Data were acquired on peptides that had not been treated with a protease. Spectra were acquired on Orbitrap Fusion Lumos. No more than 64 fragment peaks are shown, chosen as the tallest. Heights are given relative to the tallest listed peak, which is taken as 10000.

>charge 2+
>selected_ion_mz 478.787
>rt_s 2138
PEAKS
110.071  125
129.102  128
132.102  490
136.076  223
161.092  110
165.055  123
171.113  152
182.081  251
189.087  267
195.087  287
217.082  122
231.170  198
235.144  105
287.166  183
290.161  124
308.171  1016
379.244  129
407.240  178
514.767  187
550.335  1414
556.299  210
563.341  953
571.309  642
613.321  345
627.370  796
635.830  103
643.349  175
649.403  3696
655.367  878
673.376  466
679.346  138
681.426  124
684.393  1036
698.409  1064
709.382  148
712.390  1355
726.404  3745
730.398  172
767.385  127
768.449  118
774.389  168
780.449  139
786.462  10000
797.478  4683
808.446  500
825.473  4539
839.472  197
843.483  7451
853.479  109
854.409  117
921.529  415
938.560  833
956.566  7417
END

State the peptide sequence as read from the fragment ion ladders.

Precursor m/z 478.787, charge 2+, neutral mass 955.559 Da.

Here is the y series, read from the C-terminus and starting from water plus a proton (19.018):
y1 132.102: +113.084 = L/I
y2 231.170: +99.068 = V
y4 550.335: +319.165 = possibly R + Y
y5 649.403: +99.068 = V
y6 786.462: +137.059 = H
y7 843.483: +57.021 = G
From the last y ion up to MH+: 113.08 = L/I

b ladder, starting at 1.007 for a proton, read from the N-terminus:
b2 171.113: +170.106 = possibly A + V, or G + L/I
b3 308.171: +137.058 = H
b4 407.240: +99.069 = V
b5 563.341: +156.101 = R
b6 726.404: +163.063 = Y
b7 825.473: +99.069 = V
Interval from the last b ion to the full peptide (MH+ less H2O): 113.08 = L/I

The peptide LGHVRYVL is the match, with a theoretical mass of 955.560 Da. Note that the steps do not separate L from I.

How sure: 0.99
Labelled peaks:
m/z 110.071: imm(H)
m/z 132.102: y1
m/z 136.076: imm(Y)
m/z 171.113: b2
m/z 195.087: internal-GH
m/z 231.170: y2
m/z 290.161: b3-H2O
m/z 308.171: b3
m/z 379.244: a4
m/z 407.240: b4
m/z 550.335: y4
m/z 556.299: internal-HVRY
m/z 563.341: b5
m/z 649.403: y5
m/z 698.409: a6
m/z 709.382: b6-NH3
m/z 726.404: b6
m/z 786.462: y6
m/z 797.478: a7
m/z 808.446: b7-NH3
m/z 825.473: b7
m/z 843.483: y7
m/z 956.566: precursor